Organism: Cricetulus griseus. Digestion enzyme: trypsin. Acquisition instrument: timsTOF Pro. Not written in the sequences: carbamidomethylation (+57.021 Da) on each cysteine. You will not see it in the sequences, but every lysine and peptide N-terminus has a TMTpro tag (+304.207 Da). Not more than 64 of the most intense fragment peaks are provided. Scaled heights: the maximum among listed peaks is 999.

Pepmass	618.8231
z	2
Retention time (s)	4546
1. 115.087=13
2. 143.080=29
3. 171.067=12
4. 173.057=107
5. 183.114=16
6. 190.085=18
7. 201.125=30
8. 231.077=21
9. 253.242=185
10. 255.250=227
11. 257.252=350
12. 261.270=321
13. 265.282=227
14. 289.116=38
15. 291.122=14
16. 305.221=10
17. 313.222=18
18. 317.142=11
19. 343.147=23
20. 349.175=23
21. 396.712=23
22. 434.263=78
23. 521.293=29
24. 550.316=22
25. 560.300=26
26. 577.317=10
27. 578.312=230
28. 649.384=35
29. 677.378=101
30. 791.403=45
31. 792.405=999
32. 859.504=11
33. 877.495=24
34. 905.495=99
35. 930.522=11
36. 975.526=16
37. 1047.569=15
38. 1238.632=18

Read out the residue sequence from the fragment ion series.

In neutral form, the 2+ precursor at m/z 618.8231 has a mass of 1235.632 Da.

b series (read from the N-terminus; start 1.007, a proton):
b1 434.263: +433.256 = E with the terminal +304.21
b2 521.293: +87.030 = S
b3 578.312: +57.019 = G
b4 677.378: +99.066 = V
b5 792.405: +115.027 = D
b6 905.495: +113.090 = L/I
b8 1047.569: +142.074 = perhaps A + A
From: last b ion; to: whole peptide (MH+ - H2O); difference: 171.06 = a gap (could be G + N, in either order)

The steps fix ESGVDL[142.074][171.06], where a mass stands for residues that they leave open. Read L as L or I.

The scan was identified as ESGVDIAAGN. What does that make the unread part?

142.074: AA, 142.074 by calculation
171.06: GN, 171.064 by calculation
Whole peptide: calculated 1235.632 Da, measured 1235.632.

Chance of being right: 99%
Matched peaks: 190.085 (y2 +GN); 434.263 (b1 +E); 521.293 (b2 +S); 578.312 (b3 +G); 677.378 (b4 +V); 792.405 (b5 +D); 905.495 (b6 +I); 1047.569 (b8 +AA); 173.057 (y2-NH3); 560.300 (b3-H2O); 550.316 (a3); 649.384 (a4); 877.495 (a6)